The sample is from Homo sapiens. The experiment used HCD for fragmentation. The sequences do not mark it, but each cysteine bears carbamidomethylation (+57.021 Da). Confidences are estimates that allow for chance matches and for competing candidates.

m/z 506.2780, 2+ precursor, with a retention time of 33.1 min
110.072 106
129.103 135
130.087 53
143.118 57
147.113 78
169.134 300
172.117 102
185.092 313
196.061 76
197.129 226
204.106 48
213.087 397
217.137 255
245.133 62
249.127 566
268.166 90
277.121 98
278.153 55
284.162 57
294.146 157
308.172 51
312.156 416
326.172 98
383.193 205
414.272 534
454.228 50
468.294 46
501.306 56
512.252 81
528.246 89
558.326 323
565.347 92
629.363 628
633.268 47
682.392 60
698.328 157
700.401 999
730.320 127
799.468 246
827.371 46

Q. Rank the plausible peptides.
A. DPVAAGSPGLK [secure, 99%]

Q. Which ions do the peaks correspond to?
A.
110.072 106 ?
129.103 135 y1-H2O
130.087 53 y1-NH3
143.118 57 ?
147.113 78 y1
169.134 300 int. PV-CO
172.117 102 ?
185.092 313 a2
196.061 76 ?
197.129 226 int. PV
204.106 48 ?
213.087 397 b2
217.137 255 ?
245.133 62 ?
249.127 566 ?
268.166 90 int. PVA
277.121 98 ?
278.153 55 ?
284.162 57 a3
294.146 157 b3-H2O
308.172 51 ?
312.156 416 b3
326.172 98 ?
383.193 205 b4
414.272 534 y4
454.228 50 b5
468.294 46 ?
501.306 56 y5
512.252 81 ?
528.246 89 ?
558.326 323 y6
565.347 92 ?
629.363 628 y7
633.268 47 ?
682.392 60 y8-H2O
698.328 157 ?
700.401 999 y8
730.320 127 ?
799.468 246 y9
827.371 46 ?

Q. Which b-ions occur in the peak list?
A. b2, b3, b4 and b5.

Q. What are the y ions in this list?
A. y1, y4, y5, y6, y7, y8 and y9.

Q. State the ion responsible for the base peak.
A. It is y8 at m/z 700.401: the last 8 residues (AAGSPGLK), charge 1+.